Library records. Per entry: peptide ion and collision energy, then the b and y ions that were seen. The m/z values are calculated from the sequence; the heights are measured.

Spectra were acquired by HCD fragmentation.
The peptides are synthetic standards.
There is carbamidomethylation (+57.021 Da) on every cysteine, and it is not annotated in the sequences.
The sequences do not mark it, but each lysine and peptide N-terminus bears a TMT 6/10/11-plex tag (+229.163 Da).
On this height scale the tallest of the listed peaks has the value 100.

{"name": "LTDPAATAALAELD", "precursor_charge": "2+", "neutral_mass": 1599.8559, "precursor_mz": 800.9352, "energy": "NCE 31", "peaks": [[134.045,14,"y1"],[247.129,29,"y2"],[343.254,10,"b1"],[376.171,5,"y3"],[559.329,43,"b3"],[727.419,24,"b5"],[798.456,48,"b6"],[899.504,19,"b7"],[970.541,29,"b8"],[1041.578,100,"b9"],[1154.662,29,"b10"],[1225.699,14,"b11"],[1354.742,10,"b12"]]}

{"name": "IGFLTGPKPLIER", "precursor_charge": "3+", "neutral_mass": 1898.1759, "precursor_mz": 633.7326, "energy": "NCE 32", "peaks": [[175.119,70,"y1"],[304.162,4,"y2"],[343.254,26,"b1"],[400.276,8,"b2"],[417.246,2,"y3"],[541.350,23,"y7(2+)"],[547.344,19,"b3"],[569.861,25,"y8(2+)"],[620.385,19,"y9(2+)"],[627.382,26,"y5"],[636.908,89,"b8(2+)"],[660.428,19,"b4"],[676.927,13,"y10(2+)"],[741.976,34,"b10(2+)"],[750.461,11,"y11(2+)"],[761.476,15,"b5"],[778.972,81,"y12(2+)"],[798.518,28,"b11(2+)"],[818.497,11,"b6"],[863.039,100,"b12(2+)"],[1081.693,4,"y7"],[1138.715,6,"y8"],[1239.762,4,"y9"]]}

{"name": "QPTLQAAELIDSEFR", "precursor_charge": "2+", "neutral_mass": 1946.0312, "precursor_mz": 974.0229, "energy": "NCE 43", "peaks": [[175.119,49,"y1"],[322.187,79,"y2"],[358.229,100,"b1"],[451.230,4,"y3"],[455.282,5,"b2"],[538.262,64,"y4"],[556.329,13,"b3"],[653.289,5,"y5"],[669.413,8,"b4"],[766.373,3,"y6"],[797.472,8,"b5"],[868.509,5,"b6"],[879.457,7,"y7"],[939.546,3,"b7"],[1008.500,2,"y8"],[1068.589,5,"b8"],[1079.537,3,"y9"],[1150.574,4,"y10"],[1278.632,2,"y11"]]}

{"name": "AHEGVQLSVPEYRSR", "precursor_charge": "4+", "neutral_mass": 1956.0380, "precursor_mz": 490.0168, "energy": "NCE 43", "peaks": [[175.119,22,"y1"],[219.637,47,"b2(2+)"],[262.151,11,"y2"],[284.158,48,"b3(2+)"],[291.161,47,"y4(2+)"],[301.207,74,"b1"],[312.669,94,"b4(2+)"],[355.683,1,"y5(2+)"],[362.203,9,"b5(2+)"],[404.209,76,"y6(2+)"],[426.232,13,"b6(2+)"],[438.266,100,"b2"],[453.743,11,"y7(2+)"],[482.774,1,"b7(2+)"],[497.259,20,"y8(2+)"],[553.801,15,"y9(2+)"],[567.309,23,"b3"],[581.315,9,"y4"],[617.831,7,"y10(2+)"],[624.330,45,"b4"],[667.365,2,"y11(2+)"],[695.875,2,"y12(2+)"],[710.358,3,"y5"],[723.399,14,"b5"],[760.397,1,"y13(2+)"],[807.411,22,"y6"],[851.457,2,"b6"],[906.479,1,"y7"],[993.511,3,"y8"]]}

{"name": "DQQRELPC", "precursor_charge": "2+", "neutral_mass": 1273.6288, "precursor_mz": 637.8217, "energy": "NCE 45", "peaks": [[179.048,58,"y1"],[276.101,100,"y2"],[345.197,48,"b1"],[379.211,32,"b4(2+)"],[389.185,4,"y3"],[443.733,19,"b5(2+)"],[473.256,25,"b2"],[500.275,4,"b6(2+)"],[548.801,2,"b7(2+)"],[601.314,15,"b3"],[674.329,2,"y5"],[757.415,1,"b4"],[886.458,2,"b5"],[930.446,10,"y7"]]}

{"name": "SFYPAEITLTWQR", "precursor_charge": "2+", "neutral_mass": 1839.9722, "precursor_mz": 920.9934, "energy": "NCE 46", "peaks": [[175.119,42,"y1"],[303.178,7,"y2"],[317.202,100,"b1"],[464.271,67,"b2"],[489.257,11,"y3"],[590.305,6,"y4"],[627.334,59,"b3"],[703.389,5,"y5"],[724.387,4,"b4"],[795.424,16,"b5"],[804.436,6,"y6"],[917.520,7,"y7"],[924.466,30,"b6"],[1037.551,4,"b7"],[1046.563,2,"y8"],[1117.600,3,"y9"],[1214.653,8,"y10"]]}

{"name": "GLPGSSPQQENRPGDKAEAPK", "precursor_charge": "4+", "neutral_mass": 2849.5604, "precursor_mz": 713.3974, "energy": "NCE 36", "peaks": [[237.168,2,"y2(2+)"],[287.192,21,"b1"],[376.276,9,"y1"],[400.276,59,"b2"],[457.606,2,"y9(3+)"],[473.328,27,"y2"],[509.640,2,"y10(3+)"],[544.366,17,"y3"],[547.654,23,"y11(3+)"],[551.355,81,"y6(2+)"],[554.350,6,"b4"],[608.869,1,"y7(2+)"],[633.355,3,"y13(3+)"],[637.379,2,"y8(2+)"],[641.382,12,"b5"],[673.408,7,"y4"],[685.906,40,"y9(2+)"],[703.048,9,"b16(3+)"],[708.392,24,"y15(3+)"],[726.727,7,"b17(3+)"],[728.414,32,"b6"],[737.403,7,"y16(3+)"],[740.889,13,"b12(2+)"],[744.445,7,"y5"],[763.956,2,"y10(2+)"],[766.413,4,"y17(3+)"],[769.741,22,"b18(3+)"],[785.420,4,"y18(3+)"],[793.420,11,"b19(3+)"],[817.771,100,"y19(3+)"],[820.978,4,"y11(2+)"],[855.466,6,"y20(3+)"],[875.440,58,"b15(2+)"],[885.499,4,"y12(2+)"],[949.528,7,"y13(2+)"],[953.525,6,"b8"],[1013.558,3,"y14(2+)"],[1054.068,2,"b16(2+)"],[1062.084,14,"y15(2+)"],[1081.584,3,"b9"],[1101.703,4,"y6"],[1105.600,3,"y16(2+)"],[1149.116,12,"y17(2+)"],[1154.108,2,"b18(2+)"],[1177.627,4,"y18(2+)"],[1189.627,2,"b19(2+)"],[1210.627,8,"b10"],[1226.153,4,"y19(2+)"]]}

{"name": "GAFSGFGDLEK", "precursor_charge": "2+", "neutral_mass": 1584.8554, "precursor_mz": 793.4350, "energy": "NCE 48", "peaks": [[287.192,86,"b1"],[358.229,100,"b2"],[376.276,49,"y1"],[505.297,51,"b3"],[592.329,31,"b4"],[618.402,22,"y3"],[649.351,29,"b5"],[733.429,3,"y4"],[790.451,6,"y5"],[796.419,8,"b6"],[853.441,6,"b7"],[968.468,34,"b8"],[994.541,3,"y7"],[1081.552,5,"b9"]]}

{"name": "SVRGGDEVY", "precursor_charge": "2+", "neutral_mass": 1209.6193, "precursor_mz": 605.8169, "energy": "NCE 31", "peaks": [[182.081,17,"y1"],[281.150,6,"y2"],[317.202,3,"b1"],[401.224,100,"b6(2+)"],[416.271,4,"b2"],[465.746,82,"b7(2+)"],[515.280,37,"b8(2+)"],[795.363,2,"y7"],[801.442,7,"b6"],[894.432,3,"y8"],[930.484,13,"b7"],[1029.553,7,"b8"]]}

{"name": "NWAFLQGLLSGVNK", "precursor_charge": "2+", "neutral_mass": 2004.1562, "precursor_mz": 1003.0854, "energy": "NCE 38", "peaks": [[344.213,100,"b1"],[376.276,46,"y1"],[490.319,52,"y2"],[530.292,59,"b2"],[589.387,10,"y3"],[601.330,79,"b3"],[629.390,1,"y10(2+)"],[646.409,26,"y4"],[733.441,36,"y5"],[748.398,58,"b4"],[846.525,21,"y6"],[861.482,27,"b5"],[959.609,6,"y7"],[989.541,16,"b6"],[1016.630,25,"y8"],[1046.562,14,"b7"],[1144.689,12,"y9"],[1159.646,10,"b8"],[1257.773,8,"y10"],[1272.730,4,"b9"],[1359.762,2,"b10"],[1404.841,5,"y11"],[1416.784,1,"b11"],[1475.878,3,"y12"]]}